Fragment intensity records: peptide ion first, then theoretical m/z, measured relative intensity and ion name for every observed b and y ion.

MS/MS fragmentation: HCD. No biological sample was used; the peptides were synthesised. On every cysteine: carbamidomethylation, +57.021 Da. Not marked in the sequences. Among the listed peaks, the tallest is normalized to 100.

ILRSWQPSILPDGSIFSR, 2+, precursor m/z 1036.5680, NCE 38
175.1190; 32.5 y(1) | 227.1754; 7.3 b(2) | 383.2765; 5.6 b(3) | 409.2194; 4.4 y(3)
666.3569; 100.0 y(6) | 784.4464; 15.7 b(6) | 878.4366; 20.3 y(8) | 991.5208; 5.4 y(9)
1081.6152; 8.6 b(9) | 1194.6993; 14.8 b(10) | 1288.6896; 34.6 y(12) | 1406.7791; 34.5 b(12)

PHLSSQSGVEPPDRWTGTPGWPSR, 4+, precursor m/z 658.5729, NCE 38
175.1190; 17.4 y(1) | 235.1190; 32.3 b(2) | 325.6665; 2.7 b(6)(2+) | 348.2030; 6.4 b(3)
350.1823; 14.5 y(6)(2+) | 359.2037; 22.0 y(3) | 369.1825; 3.2 b(7)(2+) | 435.2350; 3.8 b(4)
522.2671; 5.0 b(5) | 537.2672; 4.8 y(14)(3+) | 545.2831; 6.3 y(4) | 602.3045; 19.9 y(5)
632.3113; 2.2 y(17)(3+) | 650.3256; 8.3 b(6) | 650.8309; 16.8 y(11)(2+) | 699.3573; 26.7 y(6)
708.3444; 2.7 y(12)(2+) | 737.3577; 3.0 b(7) | 756.8707; 25.0 y(13)(2+) | 794.3792; 26.6 b(8)
805.3972; 100.0 y(14)(2+) | 857.4265; 3.9 y(8) | 869.9185; 8.6 y(15)(2+) | 893.4476; 11.9 b(9)
916.4398; 2.9 b(17)(2+) | 919.4526; 3.4 y(16)(2+) | 947.9634; 3.6 y(17)(2+) | 958.4741; 2.6 y(9)
1022.4902; 5.8 b(10) | 1144.5535; 3.7 y(10)

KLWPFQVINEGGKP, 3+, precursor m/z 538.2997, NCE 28
116.0706; 100.0 y(1) | 242.1863; 18.7 b(2) | 336.6970; 8.0 b(5)(2+) | 357.6927; 8.5 y(7)(2+)
358.2085; 17.6 y(4) | 400.7263; 44.4 b(6)(2+) | 428.2656; 35.5 b(3) | 450.2605; 10.2 b(7)(2+)
487.2511; 20.2 y(5) | 525.3184; 26.2 b(4) | 593.3168; 14.2 y(11)(2+) | 601.2940; 96.2 y(6)
672.3868; 45.7 b(5) | 714.3781; 57.8 y(7) | 800.4454; 61.4 b(6) | 813.4465; 35.7 y(8)
899.5138; 77.3 b(7) | 1012.5978; 8.0 b(8)

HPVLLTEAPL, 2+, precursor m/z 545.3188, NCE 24
132.1019; 1.6 y(1) | 229.1547; 100.0 y(2) | 235.1190; 1.4 b(2) | 300.1918; 6.8 y(3)
334.1874; 1.0 b(3) | 395.7265; 1.2 b(7)(2+) | 431.2451; 5.8 b(8)(2+) | 447.2714; 0.9 b(4)
479.7715; 2.2 b(9)(2+) | 560.3555; 3.5 b(5) | 790.4457; 15.2 b(7) | 861.4828; 90.4 b(8)

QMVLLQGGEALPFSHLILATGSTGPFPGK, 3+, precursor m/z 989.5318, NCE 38
147.1128; 9.2 y(1) | 204.1343; 19.5 y(2) | 260.1064; 45.7 b(2) | 301.1870; 100.0 y(3)
359.1747; 53.7 b(3) | 448.2554; 2.2 y(4) | 472.2588; 11.0 b(4) | 545.3082; 7.7 y(5)
585.3429; 6.8 b(5) | 602.3297; 17.0 y(6) | 703.3774; 10.2 y(7) | 847.4308; 12.3 y(9)
948.4785; 10.4 y(10) | 1019.5156; 13.7 y(11) | 1132.5997; 15.9 y(12) | 1132.6090; 15.9 b(22)(2+)
1245.6837; 10.3 y(13) | 1358.7678; 5.3 y(14) | 1495.8268; 3.4 y(15) | 1826.9800; 3.4 y(18)

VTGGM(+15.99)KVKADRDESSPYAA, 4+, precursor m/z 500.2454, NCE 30
161.0921; 41.9 y(2) | 201.1234; 22.5 b(2) | 258.1448; 0.8 b(3) | 421.2082; 1.0 y(4)
497.5804; 3.8 b(14)(3+) | 526.5911; 92.0 b(15)(3+) | 558.9420; 19.6 b(16)(3+) | 590.2966; 1.6 b(6)
613.2965; 2.7 b(17)(3+) | 636.9755; 1.5 b(18)(3+) | 637.8297; 2.0 b(12)(2+) | 702.3510; 1.6 b(13)(2+)
745.8670; 3.4 b(14)(2+) | 789.3831; 100.0 b(15)(2+) | 837.9094; 5.3 b(16)(2+) | 870.9147; 3.2 y(16)(2+)
919.4411; 28.3 b(17)(2+)

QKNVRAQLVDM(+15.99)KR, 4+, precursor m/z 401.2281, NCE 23
152.1106; 0.3 y(2)(2+) | 175.1190; 3.5 y(1) | 225.6283; 100.0 y(3)(2+) | 257.1608; 0.3 b(2)
275.8279; 0.4 b(7)(3+) | 283.1418; 2.9 y(4)(2+) | 303.2139; 2.8 y(2) | 313.6903; 0.1 b(5)(2+)
332.6760; 1.3 y(5)(2+) | 346.5453; 0.2 b(9)(3+) | 349.2088; 0.7 b(6)(2+) | 378.2134; 3.3 y(9)(3+)
389.2180; 0.9 y(6)(2+) | 411.2362; 2.3 y(10)(3+) | 413.2381; 4.1 b(7)(2+) | 449.2505; 11.6 y(11)(3+)
450.2493; 2.3 y(3) | 453.2473; 1.8 y(7)(2+) | 469.7802; 5.8 b(8)(2+) | 476.5978; 0.7 b(12)(3+)
488.7658; 0.7 y(8)(2+) | 491.9488; 3.7 y(12)(3+) | 519.3143; 0.5 b(9)(2+) | 565.2762; 8.9 y(4)
566.8164; 0.3 y(9)(2+) | 576.8278; 7.1 b(10)(2+) | 664.3447; 1.0 y(5) | 673.3721; 0.4 y(11)(2+)

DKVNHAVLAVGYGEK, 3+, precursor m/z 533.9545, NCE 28
147.1128; 8.7 y(1) | 244.1292; 6.9 b(2) | 248.6237; 0.3 y(4)(2+) | 276.1554; 3.7 y(2)
277.1345; 0.2 y(5)(2+) | 297.6534; 49.0 b(5)(2+) | 326.6687; 8.1 y(6)(2+) | 333.1719; 100.0 b(6)(2+)
333.1768; 100.0 y(3) | 343.1976; 3.3 b(3) | 362.1872; 2.5 y(7)(2+) | 382.7061; 64.9 b(7)(2+)
418.7292; 9.0 y(8)(2+) | 439.2481; 34.5 b(8)(2+) | 457.2405; 2.3 b(4) | 468.2635; 1.6 y(9)(2+)
474.7667; 28.8 b(9)(2+) | 496.2402; 9.0 y(4) | 503.7820; 1.1 y(10)(2+) | 524.3009; 6.3 b(10)(2+)
552.8116; 2.7 b(11)(2+) | 553.2617; 55.6 y(5) | 572.3115; 6.2 y(11)(2+) | 594.2994; 13.0 b(5)
629.3329; 4.9 y(12)(2+) | 652.3301; 35.6 y(6) | 662.8541; 0.6 b(13)(2+) | 665.3365; 13.9 b(6)
678.8671; 14.8 y(13)(2+) | 723.3672; 47.2 y(7) | 727.3754; 0.7 b(14)(2+) | 742.9146; 0.5 y(14)(2+)
764.4050; 11.9 b(7) | 836.4512; 41.4 y(8) | 877.4890; 3.4 b(8) | 935.5197; 15.7 y(9)
948.5261; 6.7 b(9) | 1006.5568; 4.3 y(10) | 1047.5946; 0.6 b(10) | 1104.6160; 0.8 b(11)
1143.6157; 0.3 y(11)

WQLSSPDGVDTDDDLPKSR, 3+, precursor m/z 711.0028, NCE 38
175.1190; 20.0 y(1) | 244.1530; 4.0 y(4)(2+) | 262.1510; 15.0 y(2) | 300.6950; 1.9 y(5)(2+)
315.1452; 49.8 b(2) | 358.2085; 1.4 y(6)(2+) | 390.2459; 7.7 y(3) | 415.7220; 1.7 y(7)(2+)
473.2354; 3.6 y(8)(2+) | 487.2987; 100.0 y(4) | 523.7593; 4.4 y(9)(2+) | 581.2728; 5.1 y(10)(2+)
600.3828; 83.2 y(5) | 659.3177; 7.6 y(12)(2+) | 715.4097; 31.0 y(6) | 716.8312; 3.6 y(13)(2+)
765.3575; 14.6 y(14)(2+) | 808.8735; 3.9 y(15)(2+) | 830.4366; 35.8 y(7) | 945.4636; 28.1 y(8)
1046.5112; 40.3 y(9) | 1161.5382; 56.7 y(10) | 1260.6067; 7.0 y(11) | 1317.6281; 15.6 y(12)
1432.6550; 9.4 y(13)